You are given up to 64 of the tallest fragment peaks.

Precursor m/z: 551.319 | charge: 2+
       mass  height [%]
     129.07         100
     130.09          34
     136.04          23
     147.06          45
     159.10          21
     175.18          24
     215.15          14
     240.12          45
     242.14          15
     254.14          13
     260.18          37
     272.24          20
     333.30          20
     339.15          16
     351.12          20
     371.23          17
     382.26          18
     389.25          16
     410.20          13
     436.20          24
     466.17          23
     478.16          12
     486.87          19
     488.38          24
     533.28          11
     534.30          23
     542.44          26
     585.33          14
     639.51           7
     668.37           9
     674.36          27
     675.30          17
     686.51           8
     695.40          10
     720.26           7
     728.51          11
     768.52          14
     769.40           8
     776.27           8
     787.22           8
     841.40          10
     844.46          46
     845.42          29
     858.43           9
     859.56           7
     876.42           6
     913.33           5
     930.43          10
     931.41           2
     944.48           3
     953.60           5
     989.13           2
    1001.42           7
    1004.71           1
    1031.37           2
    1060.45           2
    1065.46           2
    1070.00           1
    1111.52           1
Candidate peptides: {"EKGLWVELK": "50%", "EKGIWVELK": "50%"}
Fragment annotation, taking the likeliest candidate: 147.06: y1; 260.18: y2; 389.25: y3; 488.38: y4; 674.36: y5; 844.46: y7; 486.87: y8++; 129.07: y1-H2O; 242.14: y2-H2O; 371.23: y3-H2O; 240.12: b2-H2O; 410.20: b4-H2O; 695.40: b6-H2O; 542.44: precursor-H2O++; 159.10: imm W; 845.42: y7 13C

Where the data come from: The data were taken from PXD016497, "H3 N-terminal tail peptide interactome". The sample is from Xenopus laevis. The peptides result from digestion with trypsin. The instrument in this experiment was Orbitrap Fusion; ions were fragmented by HCD. MS2 resolution: low (0.5 m/z tolerance).